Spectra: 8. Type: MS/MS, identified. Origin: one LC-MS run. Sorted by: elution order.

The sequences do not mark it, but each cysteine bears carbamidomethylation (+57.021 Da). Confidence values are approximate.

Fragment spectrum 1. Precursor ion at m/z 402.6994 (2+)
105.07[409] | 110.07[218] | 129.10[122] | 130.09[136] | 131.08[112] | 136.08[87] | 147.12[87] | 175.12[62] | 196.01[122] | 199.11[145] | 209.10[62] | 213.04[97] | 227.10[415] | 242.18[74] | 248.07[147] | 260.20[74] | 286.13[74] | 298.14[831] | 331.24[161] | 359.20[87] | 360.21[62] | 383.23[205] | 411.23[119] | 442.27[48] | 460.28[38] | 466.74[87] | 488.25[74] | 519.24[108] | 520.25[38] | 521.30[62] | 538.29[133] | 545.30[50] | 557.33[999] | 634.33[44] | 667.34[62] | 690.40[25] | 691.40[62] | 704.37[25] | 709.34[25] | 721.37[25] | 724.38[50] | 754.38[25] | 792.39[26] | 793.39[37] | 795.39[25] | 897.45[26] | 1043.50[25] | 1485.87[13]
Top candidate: SCPEAIK
Estimated confidence: confident, 99%
Ion assignments:
557.33,y5
298.14,internal PEA
331.24,y3
248.07,b2
129.10,y1-H2O
260.20,y2
442.27,y4-H2O
460.28,y4

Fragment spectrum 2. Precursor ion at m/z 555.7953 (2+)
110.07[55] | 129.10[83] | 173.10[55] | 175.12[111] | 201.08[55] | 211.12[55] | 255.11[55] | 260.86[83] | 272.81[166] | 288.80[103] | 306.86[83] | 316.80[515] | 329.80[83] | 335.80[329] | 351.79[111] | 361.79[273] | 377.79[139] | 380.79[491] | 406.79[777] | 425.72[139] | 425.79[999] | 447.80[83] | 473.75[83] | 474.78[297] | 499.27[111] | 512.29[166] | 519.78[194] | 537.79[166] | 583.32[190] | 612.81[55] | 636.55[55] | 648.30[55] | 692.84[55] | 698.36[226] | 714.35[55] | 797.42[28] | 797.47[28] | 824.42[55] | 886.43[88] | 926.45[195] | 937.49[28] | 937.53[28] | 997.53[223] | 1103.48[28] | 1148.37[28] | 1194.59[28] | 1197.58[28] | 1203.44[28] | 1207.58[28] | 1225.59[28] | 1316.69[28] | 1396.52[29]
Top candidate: IAEVDAHTVR
Estimated confidence: probable, 90%
Organism: Oryctolagus cuniculus
Ion assignments:
698.36,y6
997.53,y9
926.45,y8
512.29,y4
175.12,y1
110.07,imm H
797.42,y7

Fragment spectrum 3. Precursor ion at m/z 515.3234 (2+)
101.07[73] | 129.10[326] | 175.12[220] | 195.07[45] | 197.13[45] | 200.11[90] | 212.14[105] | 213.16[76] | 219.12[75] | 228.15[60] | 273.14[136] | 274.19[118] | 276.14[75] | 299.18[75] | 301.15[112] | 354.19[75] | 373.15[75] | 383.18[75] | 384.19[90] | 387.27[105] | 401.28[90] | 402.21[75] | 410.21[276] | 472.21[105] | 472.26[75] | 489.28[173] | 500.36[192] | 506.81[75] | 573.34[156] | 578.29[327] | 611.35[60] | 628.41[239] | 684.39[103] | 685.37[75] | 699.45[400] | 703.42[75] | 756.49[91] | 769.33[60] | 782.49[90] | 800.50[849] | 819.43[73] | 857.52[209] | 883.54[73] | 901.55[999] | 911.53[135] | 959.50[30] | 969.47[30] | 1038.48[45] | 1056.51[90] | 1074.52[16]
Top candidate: KTTAQVLIR
Estimated confidence: confident, 99%
Organism: Oryctolagus cuniculus
Ion assignments:
901.55,y8
800.50,y7
699.45,y6
628.41,y5
175.12,y1
500.36,y4
212.14,b2-H2O
401.28,y3
782.49,y7-H2O
213.16,internal VL
506.81,p-NH3++
883.54,y8-H2O
611.35,b6-H2O

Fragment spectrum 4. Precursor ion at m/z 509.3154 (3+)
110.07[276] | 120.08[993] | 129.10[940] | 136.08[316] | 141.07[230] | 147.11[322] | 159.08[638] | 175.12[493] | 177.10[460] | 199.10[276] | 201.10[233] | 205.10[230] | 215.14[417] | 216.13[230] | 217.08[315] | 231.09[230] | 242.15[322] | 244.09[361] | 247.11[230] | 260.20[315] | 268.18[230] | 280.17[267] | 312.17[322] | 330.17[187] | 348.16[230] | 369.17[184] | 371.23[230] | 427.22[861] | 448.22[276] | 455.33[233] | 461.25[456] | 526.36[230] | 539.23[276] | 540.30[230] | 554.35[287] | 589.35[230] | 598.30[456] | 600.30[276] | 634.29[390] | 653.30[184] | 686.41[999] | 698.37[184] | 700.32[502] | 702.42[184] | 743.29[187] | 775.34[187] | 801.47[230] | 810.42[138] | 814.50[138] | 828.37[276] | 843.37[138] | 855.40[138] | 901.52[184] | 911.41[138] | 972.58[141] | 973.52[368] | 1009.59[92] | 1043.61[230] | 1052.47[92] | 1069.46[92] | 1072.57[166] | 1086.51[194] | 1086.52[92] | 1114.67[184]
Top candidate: KIAVAAASKPTVEIK
Estimated confidence: probable, 90%
Organism: Oryctolagus cuniculus
Ion assignments:
686.41,y6
129.10,y1-H2O
147.11,y1
260.20,y2
371.23,y3-H2O
589.35,y5
1043.61,y10
901.52,y8
972.58,y9
814.50,y7

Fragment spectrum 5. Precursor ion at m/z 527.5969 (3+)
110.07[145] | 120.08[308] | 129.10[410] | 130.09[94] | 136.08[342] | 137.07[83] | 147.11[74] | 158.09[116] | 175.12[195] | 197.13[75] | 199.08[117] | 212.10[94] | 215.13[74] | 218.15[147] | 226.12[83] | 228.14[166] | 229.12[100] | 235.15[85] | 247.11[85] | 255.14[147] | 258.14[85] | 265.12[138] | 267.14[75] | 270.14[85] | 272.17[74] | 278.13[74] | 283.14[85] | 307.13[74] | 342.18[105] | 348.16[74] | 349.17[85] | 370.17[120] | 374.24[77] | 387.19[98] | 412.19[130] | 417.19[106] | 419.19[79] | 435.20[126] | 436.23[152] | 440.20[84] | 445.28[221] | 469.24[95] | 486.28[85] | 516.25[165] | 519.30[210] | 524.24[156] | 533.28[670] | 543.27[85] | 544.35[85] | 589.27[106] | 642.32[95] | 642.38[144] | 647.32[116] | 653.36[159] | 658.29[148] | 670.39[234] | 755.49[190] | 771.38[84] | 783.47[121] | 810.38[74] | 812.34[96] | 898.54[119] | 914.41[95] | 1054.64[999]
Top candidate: IGDKEVEYNPNFR
Estimated confidence: confident, 99%
Organism: Oryctolagus cuniculus
Ion assignments:
533.28,y4
136.08,imm Y
120.08,imm F
175.12,y1
516.25,y4-NH3
436.23,y3
158.09,y1-NH3
647.32,y5
543.27,b5
258.14,a3
771.38,b7
419.19,y3-NH3
267.14,y4++
810.38,y6

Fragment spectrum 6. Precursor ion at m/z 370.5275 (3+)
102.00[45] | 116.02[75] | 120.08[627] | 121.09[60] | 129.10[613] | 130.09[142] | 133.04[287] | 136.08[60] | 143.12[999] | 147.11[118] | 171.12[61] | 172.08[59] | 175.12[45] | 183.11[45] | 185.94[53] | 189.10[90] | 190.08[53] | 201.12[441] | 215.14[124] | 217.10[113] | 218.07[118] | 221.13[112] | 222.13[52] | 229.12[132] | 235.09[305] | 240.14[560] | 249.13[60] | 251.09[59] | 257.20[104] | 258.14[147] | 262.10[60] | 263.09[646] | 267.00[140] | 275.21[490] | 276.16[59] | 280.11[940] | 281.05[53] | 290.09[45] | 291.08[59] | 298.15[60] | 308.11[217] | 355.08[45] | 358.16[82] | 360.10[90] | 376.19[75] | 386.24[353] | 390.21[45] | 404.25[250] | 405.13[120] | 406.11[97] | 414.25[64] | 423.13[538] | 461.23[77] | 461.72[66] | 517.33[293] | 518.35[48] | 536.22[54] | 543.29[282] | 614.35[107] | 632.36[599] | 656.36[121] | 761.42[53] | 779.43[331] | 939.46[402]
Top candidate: GICFDIEKK
Estimated confidence: confident, 99%
Organism: Oryctolagus cuniculus
Ion assignments:
143.12,a2
120.08,imm F
129.10,y1-H2O
632.36,y5
423.13,internal CFD
275.21,y2
939.46,y7
386.24,y3-H2O
779.43,y6
517.33,y4
133.04,imm C(cam)
404.25,y3
130.09,y1-NH3
147.11,y1
614.35,y5-H2O
358.16,internal DIE
461.23,y7-H2O++
376.19,internal FDI
461.72,y7-NH3++
171.12,b2
761.42,y6-H2O
390.21,y6++

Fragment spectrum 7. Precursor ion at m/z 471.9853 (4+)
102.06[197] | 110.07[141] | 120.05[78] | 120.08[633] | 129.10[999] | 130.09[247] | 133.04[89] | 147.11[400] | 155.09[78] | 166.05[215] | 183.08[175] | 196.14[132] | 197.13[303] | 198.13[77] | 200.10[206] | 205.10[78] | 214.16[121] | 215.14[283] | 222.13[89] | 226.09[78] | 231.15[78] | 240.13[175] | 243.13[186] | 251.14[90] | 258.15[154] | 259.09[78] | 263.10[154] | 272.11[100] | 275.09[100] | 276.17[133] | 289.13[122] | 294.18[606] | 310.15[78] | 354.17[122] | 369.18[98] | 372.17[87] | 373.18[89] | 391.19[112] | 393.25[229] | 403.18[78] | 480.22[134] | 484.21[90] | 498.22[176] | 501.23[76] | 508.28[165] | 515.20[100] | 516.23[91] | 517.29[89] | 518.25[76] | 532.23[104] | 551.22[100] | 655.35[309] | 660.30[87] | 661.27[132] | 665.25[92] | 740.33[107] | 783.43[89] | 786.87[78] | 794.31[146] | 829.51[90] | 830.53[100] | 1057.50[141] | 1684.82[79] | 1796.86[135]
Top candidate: AQLEEKENCKFDVFK
Estimated confidence: confident, 99%
Ion assignments:
129.10,y1-H2O
120.08,imm F
294.18,y2
147.11,y1
655.35,y5
197.13,y3++
130.09,y1-NH3
393.25,y3
200.10,b2
102.06,imm E
183.08,b2-NH3
508.28,y4
1057.50,y8
1796.86,y14-NH3
516.23,internal EEKE
133.04,imm C(cam)
783.43,y6
403.18,internal NCK
786.87,y12++
501.23,internal EKEN

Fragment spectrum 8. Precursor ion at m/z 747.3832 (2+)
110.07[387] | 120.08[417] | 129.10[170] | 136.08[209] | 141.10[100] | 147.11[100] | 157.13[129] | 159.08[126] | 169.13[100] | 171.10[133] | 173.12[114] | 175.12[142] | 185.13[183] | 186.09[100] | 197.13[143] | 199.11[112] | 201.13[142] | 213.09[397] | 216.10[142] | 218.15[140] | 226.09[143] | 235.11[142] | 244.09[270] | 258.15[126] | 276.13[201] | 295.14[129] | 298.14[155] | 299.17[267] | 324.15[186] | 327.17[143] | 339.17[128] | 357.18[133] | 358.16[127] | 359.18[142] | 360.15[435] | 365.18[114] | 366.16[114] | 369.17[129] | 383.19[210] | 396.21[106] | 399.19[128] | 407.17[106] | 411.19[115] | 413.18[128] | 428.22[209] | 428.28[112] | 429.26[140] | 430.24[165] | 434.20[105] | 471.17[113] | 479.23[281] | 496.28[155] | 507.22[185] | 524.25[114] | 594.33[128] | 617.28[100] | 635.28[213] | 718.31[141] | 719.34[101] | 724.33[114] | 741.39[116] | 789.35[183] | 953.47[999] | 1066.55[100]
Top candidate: LANELPDFFQTAK
Estimated confidence: confident, 99%
Organism: Oryctolagus cuniculus
Ion assignments:
953.47,y8
360.15,internal PDF
120.08,imm F
299.17,b3
635.28,internal PDFFQ
428.22,b4
507.22,internal PDFF
185.13,b2
430.24,y4-NH3
201.13,y2-NH3
218.15,y2
157.13,a2
594.33,y5
741.39,y6
411.19,b4-NH3
1066.55,y9
147.11,y1

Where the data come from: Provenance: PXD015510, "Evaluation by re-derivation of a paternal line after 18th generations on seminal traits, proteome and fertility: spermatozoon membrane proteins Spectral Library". The material is from Oryctolagus cuniculus cuniculus. Conditions of this sample: strain: paternal line R; material: spermatozoa. Digest: trypsin. Note that the instrument was TripleTOF 5600.